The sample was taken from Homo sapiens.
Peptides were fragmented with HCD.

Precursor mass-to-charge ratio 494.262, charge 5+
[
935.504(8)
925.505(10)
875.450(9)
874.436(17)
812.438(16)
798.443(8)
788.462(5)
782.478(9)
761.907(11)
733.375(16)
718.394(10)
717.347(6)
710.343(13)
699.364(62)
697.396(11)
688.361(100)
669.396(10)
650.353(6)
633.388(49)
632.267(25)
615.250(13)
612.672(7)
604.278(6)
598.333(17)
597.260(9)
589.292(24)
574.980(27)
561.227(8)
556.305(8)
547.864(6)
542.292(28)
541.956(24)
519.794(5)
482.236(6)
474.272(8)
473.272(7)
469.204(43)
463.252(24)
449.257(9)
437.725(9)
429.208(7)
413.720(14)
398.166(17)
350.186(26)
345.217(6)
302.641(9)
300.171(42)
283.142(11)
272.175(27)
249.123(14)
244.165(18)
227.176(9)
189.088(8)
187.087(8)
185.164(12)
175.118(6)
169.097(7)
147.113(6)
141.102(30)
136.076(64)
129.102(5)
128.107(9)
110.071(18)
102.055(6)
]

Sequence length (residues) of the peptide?
Length: 23 residues.

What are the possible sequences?
1. APANDYLVTSHIHLHVPEGATPK 99%

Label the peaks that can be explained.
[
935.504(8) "y9"
925.505(10) "unassigned"
875.450(9) "unassigned"
874.436(17) "unassigned"
812.438(16) "y15++"
798.443(8) "y8"
788.462(5) "unassigned"
782.478(9) "unassigned"
761.907(11) "y14++"
733.375(16) "unassigned"
718.394(10) "y13++"
717.347(6) "unassigned"
710.343(13) "b13++"
699.364(62) "y7"
697.396(11) "unassigned"
688.361(100) "unassigned"
669.396(10) "unassigned"
650.353(6) "unassigned"
633.388(49) "unassigned"
632.267(25) "b6"
615.250(13) "b6-NH3"
612.672(7) "y17+++"
604.278(6) "unassigned"
598.333(17) "unassigned"
597.260(9) "unassigned"
589.292(24) "unassigned"
574.980(27) "y16+++"
561.227(8) "internal-PANDY"
556.305(8) "unassigned"
547.864(6) "unassigned"
542.292(28) "y15+++ M+1"
541.956(24) "y15+++"
519.794(5) "unassigned"
482.236(6) "unassigned"
474.272(8) "unassigned"
473.272(7) "y5"
469.204(43) "b5"
463.252(24) "unassigned"
449.257(9) "unassigned"
437.725(9) "unassigned"
429.208(7) "unassigned"
413.720(14) "unassigned"
398.166(17) "internal-PAND"
350.186(26) "y7++"
345.217(6) "y3"
302.641(9) "unassigned"
300.171(42) "unassigned"
283.142(11) "internal-PAN"
272.175(27) "unassigned"
249.123(14) "unassigned"
244.165(18) "y2"
227.176(9) "unassigned"
189.088(8) "internal-TS"
187.087(8) "unassigned"
185.164(12) "unassigned"
175.118(6) "unassigned"
169.097(7) "b2"
147.113(6) "y1"
141.102(30) "a2"
136.076(64) "Y immonium"
129.102(5) "y1-H2O"
128.107(9) "unassigned"
110.071(18) "H immonium"
102.055(6) "E immonium"
]

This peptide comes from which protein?
Lon protease homolog, mitochondrial (LONP1, P36776), residues 829 to 851.